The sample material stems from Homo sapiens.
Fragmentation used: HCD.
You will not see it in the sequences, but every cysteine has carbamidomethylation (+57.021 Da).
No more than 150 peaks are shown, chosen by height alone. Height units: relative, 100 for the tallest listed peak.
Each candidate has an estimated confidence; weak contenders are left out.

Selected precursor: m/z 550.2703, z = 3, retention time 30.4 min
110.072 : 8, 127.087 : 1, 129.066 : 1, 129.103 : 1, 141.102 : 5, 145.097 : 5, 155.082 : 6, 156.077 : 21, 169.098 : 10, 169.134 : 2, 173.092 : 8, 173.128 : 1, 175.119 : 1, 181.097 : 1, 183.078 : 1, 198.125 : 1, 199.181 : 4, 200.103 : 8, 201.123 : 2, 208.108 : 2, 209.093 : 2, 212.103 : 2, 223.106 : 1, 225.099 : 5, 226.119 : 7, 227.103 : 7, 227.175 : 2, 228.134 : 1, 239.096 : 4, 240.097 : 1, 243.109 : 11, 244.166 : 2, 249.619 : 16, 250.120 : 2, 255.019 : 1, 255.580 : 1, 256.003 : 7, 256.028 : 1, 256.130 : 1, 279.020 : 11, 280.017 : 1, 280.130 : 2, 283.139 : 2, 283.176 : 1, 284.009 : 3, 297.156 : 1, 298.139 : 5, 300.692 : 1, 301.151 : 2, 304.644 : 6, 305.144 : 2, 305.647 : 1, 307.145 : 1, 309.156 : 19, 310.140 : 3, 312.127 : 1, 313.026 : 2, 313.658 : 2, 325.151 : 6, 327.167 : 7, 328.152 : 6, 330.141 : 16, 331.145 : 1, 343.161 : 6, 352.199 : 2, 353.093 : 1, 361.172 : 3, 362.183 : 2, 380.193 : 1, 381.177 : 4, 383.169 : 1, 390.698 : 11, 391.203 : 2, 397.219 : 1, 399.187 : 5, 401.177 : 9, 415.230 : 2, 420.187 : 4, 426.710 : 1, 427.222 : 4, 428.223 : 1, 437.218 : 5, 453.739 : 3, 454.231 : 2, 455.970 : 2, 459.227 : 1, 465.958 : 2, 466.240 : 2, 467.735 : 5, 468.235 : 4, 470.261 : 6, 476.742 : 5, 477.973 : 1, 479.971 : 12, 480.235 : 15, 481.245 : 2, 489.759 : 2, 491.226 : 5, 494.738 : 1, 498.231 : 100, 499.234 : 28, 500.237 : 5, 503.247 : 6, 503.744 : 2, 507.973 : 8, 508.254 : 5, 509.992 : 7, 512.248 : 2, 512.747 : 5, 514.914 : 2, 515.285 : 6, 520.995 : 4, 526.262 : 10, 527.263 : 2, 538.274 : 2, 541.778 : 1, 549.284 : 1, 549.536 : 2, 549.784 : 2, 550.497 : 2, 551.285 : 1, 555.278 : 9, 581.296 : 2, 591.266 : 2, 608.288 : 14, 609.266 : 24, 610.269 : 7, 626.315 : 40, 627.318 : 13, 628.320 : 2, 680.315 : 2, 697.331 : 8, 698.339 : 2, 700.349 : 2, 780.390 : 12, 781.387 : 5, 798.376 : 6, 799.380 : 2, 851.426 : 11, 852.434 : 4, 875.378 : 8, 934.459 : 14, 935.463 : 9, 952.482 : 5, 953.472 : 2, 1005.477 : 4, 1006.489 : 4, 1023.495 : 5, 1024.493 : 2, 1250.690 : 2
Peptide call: APETVQPGATAQPASSH (confidence 0.99)
Mods: none | Elemental formula: C69H109N21O26 | Monoisotopic mass: 1647.7853 Da | Matched intensity: 65% | Backbone bonds with an ion: 12 of 16 | Protein's organism: Homo sapiens | Precursor neutral mass: 1647.789 Da | Order taken from the database: A1-P2, V5-Q6, P7-G8, A11-Q12
Peak identities: immonium H 110.072; internal PG-CO 127.087; internal GA 129.066; a2 141.102; internal AT-CO 145.097; internal PG 155.082; y1 156.077; b2 169.098; internal AT 173.092; internal TV-CO 173.128; internal QP-CO 198.125; internal AQ 200.103; internal TV 201.123; internal PE-H2O 209.093; y2-H2O 225.099; internal QP 226.119; internal PE 227.103; internal VQ 228.134; y2 243.109; y5++ 249.619; y5++ isotope 250.120; internal PAS 256.130; b3-H2O 280.130; internal QPG 283.139; internal AQP 297.156; b3 298.139; internal TAQ 301.151; y6-H2O++ 304.644; y6-H2O++ isotope 305.144; y6-H2O++ 2nd isotope 305.647; internal PET-H2O 310.140; y3-H2O 312.127; internal PGAT 327.167; internal PET 328.152; y3 330.141; y3 isotope 331.145; internal PASS 343.161; b4-H2O 381.177; y4-H2O 383.169; b4 399.187; y4 401.177; internal PETV 427.222; internal PETV isotope 428.223; y5 498.231; y5 isotope 499.234; y5 2nd isotope 500.237; y11++ 512.248; internal PGATAQ 526.262; internal PGATAQ isotope 527.263; internal PETVQ 555.278; y6-NH3 609.266; y6-NH3 isotope 610.269; b6 626.315; b6 isotope 627.318; b6 2nd isotope 628.320; y7 697.331; y7 isotope 698.339; b8 780.390; b8 isotope 781.387; y8 798.376; y8 isotope 799.380; b9 851.426; b9 isotope 852.434; b10-H2O 934.459; b10-H2O isotope 935.463; b10 952.482; y11-H2O 1005.477